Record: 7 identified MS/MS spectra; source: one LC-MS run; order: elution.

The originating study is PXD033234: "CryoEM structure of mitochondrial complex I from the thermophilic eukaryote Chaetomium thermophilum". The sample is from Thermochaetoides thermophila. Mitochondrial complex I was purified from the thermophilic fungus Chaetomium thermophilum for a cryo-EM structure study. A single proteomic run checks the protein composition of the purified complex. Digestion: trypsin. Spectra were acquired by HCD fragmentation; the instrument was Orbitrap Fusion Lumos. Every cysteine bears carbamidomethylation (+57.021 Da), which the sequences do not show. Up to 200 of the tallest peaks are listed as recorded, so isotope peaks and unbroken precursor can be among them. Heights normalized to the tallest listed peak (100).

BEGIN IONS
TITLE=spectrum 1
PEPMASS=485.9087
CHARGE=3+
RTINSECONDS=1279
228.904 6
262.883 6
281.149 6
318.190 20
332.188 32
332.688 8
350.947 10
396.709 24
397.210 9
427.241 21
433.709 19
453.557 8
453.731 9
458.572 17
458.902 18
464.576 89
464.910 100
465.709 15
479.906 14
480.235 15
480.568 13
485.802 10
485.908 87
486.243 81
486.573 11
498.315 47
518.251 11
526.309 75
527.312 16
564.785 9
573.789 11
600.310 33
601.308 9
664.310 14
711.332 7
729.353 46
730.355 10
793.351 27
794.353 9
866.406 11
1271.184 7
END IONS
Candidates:
- RGVNVHENEVM(+15.99)R, 0.99
Theoretical neutral mass: 1454.7048 Da
Cleavages seen: 6 of 11
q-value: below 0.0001
Protein: Coronin (CTHT_0070970, G0SFI7)
Precursor neutral mass: 1454.704 Da
Marked peaks: [(464.91, "parent-CH4SO+++ M+1"), (464.58, "parent-CH4SO+++"), (485.91, "parent+++"), (486.24, "parent+++ M+1"), (526.31, "b5"), (498.32, "a5"), (729.35, "y6-CH4SO"), (600.31, "y5-CH4SO"), (332.19, "b6++"), (793.35, "y6"), (396.71, "b7++"), (427.24, "b4"), (433.71, "y7-CH4SO++"), (527.31, "b5 M+1"), (480.24, "parent-NH3+++"), (465.71, "y7++"), (664.31, "y5"), (479.91, "parent-H2O+++"), (480.57, "parent-NH3+++ M+1"), (518.25, "b9++"), (866.41, "y7-CH4SO"), (486.57, "parent+++ M+2"), (730.36, "y6-CH4SO M+1"), (453.73, "b8++"), (794.35, "y6 M+1"), (601.31, "y5-CH4SO M+1"), (397.21, "b7++ M+1"), (332.69, "b6++ M+1")]

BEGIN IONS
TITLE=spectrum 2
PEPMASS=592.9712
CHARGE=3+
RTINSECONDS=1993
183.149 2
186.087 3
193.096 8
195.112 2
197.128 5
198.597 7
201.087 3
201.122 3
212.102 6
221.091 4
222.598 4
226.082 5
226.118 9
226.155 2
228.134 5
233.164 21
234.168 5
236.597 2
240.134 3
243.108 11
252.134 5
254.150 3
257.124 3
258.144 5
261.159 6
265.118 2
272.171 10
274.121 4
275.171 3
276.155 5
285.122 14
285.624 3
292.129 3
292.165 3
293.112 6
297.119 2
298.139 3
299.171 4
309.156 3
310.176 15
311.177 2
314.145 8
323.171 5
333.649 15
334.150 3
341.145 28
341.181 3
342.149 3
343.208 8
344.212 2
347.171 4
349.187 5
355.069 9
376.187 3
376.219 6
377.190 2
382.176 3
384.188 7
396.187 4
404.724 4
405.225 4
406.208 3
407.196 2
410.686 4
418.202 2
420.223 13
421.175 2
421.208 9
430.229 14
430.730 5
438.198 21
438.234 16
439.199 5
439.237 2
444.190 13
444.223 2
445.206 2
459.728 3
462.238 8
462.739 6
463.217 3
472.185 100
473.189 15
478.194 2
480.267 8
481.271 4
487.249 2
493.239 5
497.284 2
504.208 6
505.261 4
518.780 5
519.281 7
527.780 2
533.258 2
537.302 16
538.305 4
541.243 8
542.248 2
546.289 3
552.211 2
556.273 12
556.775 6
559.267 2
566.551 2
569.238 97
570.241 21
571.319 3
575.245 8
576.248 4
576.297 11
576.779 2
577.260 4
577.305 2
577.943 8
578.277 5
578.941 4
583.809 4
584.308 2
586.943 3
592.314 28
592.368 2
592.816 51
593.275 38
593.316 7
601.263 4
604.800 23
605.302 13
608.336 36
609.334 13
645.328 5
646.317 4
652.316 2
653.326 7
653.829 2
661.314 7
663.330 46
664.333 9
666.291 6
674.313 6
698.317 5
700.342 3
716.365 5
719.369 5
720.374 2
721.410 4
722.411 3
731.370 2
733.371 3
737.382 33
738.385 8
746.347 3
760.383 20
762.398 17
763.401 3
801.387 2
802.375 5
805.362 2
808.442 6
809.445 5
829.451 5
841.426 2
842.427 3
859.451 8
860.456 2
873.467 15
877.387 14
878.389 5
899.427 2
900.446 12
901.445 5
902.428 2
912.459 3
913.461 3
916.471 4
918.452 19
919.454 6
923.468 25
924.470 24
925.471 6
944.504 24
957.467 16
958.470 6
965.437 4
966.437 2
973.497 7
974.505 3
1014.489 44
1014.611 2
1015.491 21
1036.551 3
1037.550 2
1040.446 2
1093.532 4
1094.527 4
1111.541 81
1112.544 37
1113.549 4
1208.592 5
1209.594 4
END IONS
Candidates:
- MKLCLSAGGPVSAETQK, 0.90
Theoretical neutral mass: 1775.8910 Da
Cleavages seen: 11 of 16
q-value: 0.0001
Protein: AMP-dependent synthetase/ligase domain-containing protein (CTHT_0030170, G0S3P9)
Precursor neutral mass: 1775.892 Da
Marked peaks: [(663.33, "y6"), (918.45, "b9"), (762.40, "y7"), (430.23, "y8++"), (900.45, "b9-H2O"), (576.30, "y5"), (664.33, "y6 M+1"), (859.45, "y8"), (973.50, "y10"), (376.22, "y3"), (919.45, "b9 M+1"), (258.14, "y2-NH3"), (901.45, "b9-H2O M+1"), (430.73, "y8++ M+1"), (505.26, "y4"), (916.47, "y9"), (733.37, "b6"), (974.51, "y10 M+1"), (763.40, "y7 M+1"), (275.17, "y2"), (459.73, "b9++"), (842.43, "y8-NH3"), (533.26, "b4"), (860.46, "y8 M+1"), (577.31, "y5 M+1"), (487.25, "y10++"), (559.27, "y5-NH3")]
Probable second peptide in the scan: NQAIVDEIER (2+, m/z 593.81): b2 243.11, b3 314.15, y4 546.29, y5 661.31, y6 760.38, y7 873.47, y8 944.50

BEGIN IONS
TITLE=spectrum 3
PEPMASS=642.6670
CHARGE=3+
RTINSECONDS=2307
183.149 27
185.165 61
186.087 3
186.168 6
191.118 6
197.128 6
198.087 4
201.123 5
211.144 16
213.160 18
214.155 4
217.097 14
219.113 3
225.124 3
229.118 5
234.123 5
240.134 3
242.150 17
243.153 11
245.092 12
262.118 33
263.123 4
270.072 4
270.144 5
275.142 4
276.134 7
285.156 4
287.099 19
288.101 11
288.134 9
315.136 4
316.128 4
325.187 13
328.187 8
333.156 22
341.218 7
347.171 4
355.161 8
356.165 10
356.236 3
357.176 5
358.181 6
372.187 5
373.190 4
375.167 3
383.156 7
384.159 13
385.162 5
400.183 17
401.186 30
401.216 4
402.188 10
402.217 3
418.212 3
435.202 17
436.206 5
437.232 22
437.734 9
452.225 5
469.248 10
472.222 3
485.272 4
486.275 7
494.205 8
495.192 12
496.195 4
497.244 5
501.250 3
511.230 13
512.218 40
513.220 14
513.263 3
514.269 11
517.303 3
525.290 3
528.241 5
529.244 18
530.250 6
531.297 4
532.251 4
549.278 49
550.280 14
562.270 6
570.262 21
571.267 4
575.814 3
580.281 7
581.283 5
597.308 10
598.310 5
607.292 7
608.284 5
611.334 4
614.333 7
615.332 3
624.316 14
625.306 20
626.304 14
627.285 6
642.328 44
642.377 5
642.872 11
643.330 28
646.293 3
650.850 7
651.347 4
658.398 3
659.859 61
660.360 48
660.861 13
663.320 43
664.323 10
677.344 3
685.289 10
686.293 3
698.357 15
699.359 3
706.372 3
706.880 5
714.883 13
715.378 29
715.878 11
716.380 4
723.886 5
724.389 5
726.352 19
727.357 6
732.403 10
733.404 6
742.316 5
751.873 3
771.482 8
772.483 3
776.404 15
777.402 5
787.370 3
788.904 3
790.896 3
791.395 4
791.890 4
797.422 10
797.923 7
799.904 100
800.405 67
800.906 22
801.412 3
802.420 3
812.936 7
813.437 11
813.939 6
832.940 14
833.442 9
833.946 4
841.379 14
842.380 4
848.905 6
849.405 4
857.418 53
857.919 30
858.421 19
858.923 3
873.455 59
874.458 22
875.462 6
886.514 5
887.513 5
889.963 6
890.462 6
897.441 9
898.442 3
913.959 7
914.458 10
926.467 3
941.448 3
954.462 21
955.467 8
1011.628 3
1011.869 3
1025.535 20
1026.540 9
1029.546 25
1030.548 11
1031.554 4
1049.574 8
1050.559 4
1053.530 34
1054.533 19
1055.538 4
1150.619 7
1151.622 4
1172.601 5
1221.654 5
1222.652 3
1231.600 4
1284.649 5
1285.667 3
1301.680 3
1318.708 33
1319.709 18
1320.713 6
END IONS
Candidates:
- FNAFQPATYDLNRQLK, 0.99
Theoretical neutral mass: 1924.9795 Da
Cleavages seen: 11 of 15
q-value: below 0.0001
Protein: ATP synthase subunit d, mitochondrial (CTHT_0014470, G0S1Q8)
Precursor neutral mass: 1924.979 Da
Marked peaks: [(659.86, "y11++"), (660.36, "y11++ M+1"), (262.12, "b2"), (1318.71, "y11"), (715.38, "y12-NH3++"), (333.16, "b3"), (1319.71, "y11 M+1"), (832.94, "y14++"), (714.88, "y12-H2O++"), (660.86, "y11++ M+2"), (245.09, "b2-NH3"), (715.88, "y12-NH3++ M+1"), (797.42, "y13++"), (833.44, "y14++ M+1"), (771.48, "y6"), (1049.57, "y8"), (797.92, "y13++ M+1"), (1150.62, "y9"), (650.85, "y11-H2O++"), (1320.71, "y11 M+2"), (890.46, "y15++ M+1"), (889.96, "y15++"), (608.28, "b5"), (1221.65, "y10"), (886.51, "y7"), (887.51, "y7 M+1"), (724.39, "y12++ M+1"), (723.89, "y12++"), (234.12, "a2"), (316.13, "b3-NH3"), (263.12, "b2 M+1"), (1151.62, "y9 M+1"), (651.35, "y11-H2O++ M+1"), (716.38, "y12-NH3++ M+2"), (611.33, "y10++"), (833.95, "y14++ M+2"), (658.40, "y5"), (575.81, "y9++"), (1301.68, "y11-NH3"), (525.29, "y8++"), (1222.65, "y10 M+1"), (788.90, "y13-NH3++"), (772.48, "y6 M+1")]

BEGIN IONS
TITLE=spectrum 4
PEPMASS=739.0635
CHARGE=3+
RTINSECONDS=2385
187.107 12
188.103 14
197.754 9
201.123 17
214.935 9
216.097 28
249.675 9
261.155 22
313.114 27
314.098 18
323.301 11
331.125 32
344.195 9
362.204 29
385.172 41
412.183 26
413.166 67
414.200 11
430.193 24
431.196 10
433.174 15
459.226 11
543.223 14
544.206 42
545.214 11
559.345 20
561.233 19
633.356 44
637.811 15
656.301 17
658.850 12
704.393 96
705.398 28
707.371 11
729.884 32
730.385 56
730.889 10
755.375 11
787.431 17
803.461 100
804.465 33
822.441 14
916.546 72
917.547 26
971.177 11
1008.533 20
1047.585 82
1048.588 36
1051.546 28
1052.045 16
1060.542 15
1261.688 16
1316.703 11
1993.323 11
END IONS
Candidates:
- LSGNSIDVLKQCLNNPTTLK, 0.90
Theoretical neutral mass: 2214.1678 Da
Cleavages seen: 7 of 19
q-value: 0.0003
Protein: Putative lipid-binding protein (CTHT_0056130, G0SC68)
Precursor neutral mass: 2214.169 Da
Marked peaks: [(1051.55, "y19++"), (559.35, "y5"), (201.12, "b2"), (787.43, "y7"), (1052.05, "y19++ M+1"), (1060.54, "y9"), (822.44, "y14++"), (658.85, "y11++"), (1316.70, "y11")]
Probable second peptide in the scan: QSDVMIVAGTLTNK (2+, m/z 738.89): b2 216.10, y2 261.16, b3 331.13, y3 362.20, b4 430.19, b5 561.23, y6 633.36, y7 704.39, y8 803.46, y9 916.55, y10 1047.59, y12 1261.69

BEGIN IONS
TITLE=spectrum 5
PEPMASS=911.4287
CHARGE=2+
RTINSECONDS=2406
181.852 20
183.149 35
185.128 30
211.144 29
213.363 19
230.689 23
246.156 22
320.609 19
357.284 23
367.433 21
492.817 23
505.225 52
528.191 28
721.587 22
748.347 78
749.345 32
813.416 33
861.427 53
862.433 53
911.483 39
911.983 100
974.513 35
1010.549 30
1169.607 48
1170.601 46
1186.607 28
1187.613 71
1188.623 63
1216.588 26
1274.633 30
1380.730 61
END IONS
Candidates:
- VAFDDDGQILGSVGDEGK, 0.90
Theoretical neutral mass: 1820.8428 Da
Cleavages seen: 4 of 17
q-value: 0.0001
Protein: Nucleoporin SEH1 (SEH1, G0S450)
Precursor neutral mass: 1820.843 Da
Marked peaks: [(748.35, "y8"), (861.43, "y9"), (862.43, "y9 M+1"), (505.23, "y5"), (974.51, "y10"), (749.35, "y8 M+1")]

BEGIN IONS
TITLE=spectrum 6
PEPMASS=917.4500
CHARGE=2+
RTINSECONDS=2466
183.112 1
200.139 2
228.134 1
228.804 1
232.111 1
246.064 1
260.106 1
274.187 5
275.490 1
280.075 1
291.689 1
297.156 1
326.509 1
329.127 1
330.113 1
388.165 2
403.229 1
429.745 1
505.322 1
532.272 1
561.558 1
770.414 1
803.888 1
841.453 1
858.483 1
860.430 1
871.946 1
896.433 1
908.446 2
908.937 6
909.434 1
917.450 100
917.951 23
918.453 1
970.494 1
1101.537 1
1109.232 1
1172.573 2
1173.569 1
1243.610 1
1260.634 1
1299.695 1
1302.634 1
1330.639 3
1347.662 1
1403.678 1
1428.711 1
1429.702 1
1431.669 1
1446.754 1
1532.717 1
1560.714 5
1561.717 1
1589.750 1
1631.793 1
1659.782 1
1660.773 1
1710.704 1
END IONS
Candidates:
- NLCVSAAMEAVREEVR, 0.99
Theoretical neutral mass: 1832.8873 Da
Cleavages seen: 10 of 15
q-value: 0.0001
Protein: AAA+ ATPase domain-containing protein (CTHT_0001250, G0RZ07)
Precursor neutral mass: 1832.885 Da
Marked peaks: [(917.45, "parent++"), (917.95, "parent++ M+1"), (908.94, "parent-NH3++"), (274.19, "y2"), (1560.71, "b14"), (1330.64, "y12-NH3"), (388.17, "b3"), (200.14, "a2"), (1172.57, "y10-NH3"), (908.45, "parent-H2O++"), (1347.66, "y12"), (1101.54, "y9-NH3"), (1659.78, "b15"), (1589.75, "y14-NH3"), (909.43, "parent-NH3++ M+1"), (858.48, "y7"), (1429.70, "y13-NH3"), (918.45, "parent++ M+2"), (1243.61, "y11-NH3"), (228.13, "b2"), (1532.72, "a14"), (803.89, "y14++"), (1561.72, "b14 M+1"), (403.23, "y3"), (1431.67, "b13"), (970.49, "y8-NH3"), (1631.79, "a15"), (1302.63, "b12"), (841.45, "y7-NH3"), (1403.68, "a13"), (860.43, "y15++"), (1173.57, "y10-NH3 M+1"), (1660.77, "b15 M+1"), (770.41, "y6-NH3"), (1260.63, "y11"), (532.27, "y4"), (260.11, "internal CV"), (232.11, "internal CV-CO")]

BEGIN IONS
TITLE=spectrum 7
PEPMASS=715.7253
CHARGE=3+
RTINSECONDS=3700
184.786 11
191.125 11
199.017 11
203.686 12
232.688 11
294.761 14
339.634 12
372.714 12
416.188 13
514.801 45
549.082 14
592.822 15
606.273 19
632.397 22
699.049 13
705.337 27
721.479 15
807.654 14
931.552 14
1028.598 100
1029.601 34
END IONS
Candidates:
- AGCFAVVLEAVPAEVASIITK, 0.90
Theoretical neutral mass: 2144.1551 Da
Cleavages seen: 5 of 20
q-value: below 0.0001
Protein: 3-methyl-2-oxobutanoate hydroxymethyltransferase (CTHT_0040620, G0SA12)
Precursor neutral mass: 2144.154 Da
Marked peaks: [(1028.60, "y10"), (514.80, "y10++"), (1029.60, "y10 M+1"), (705.34, "b7"), (632.40, "y6"), (606.27, "b6"), (931.55, "y9")]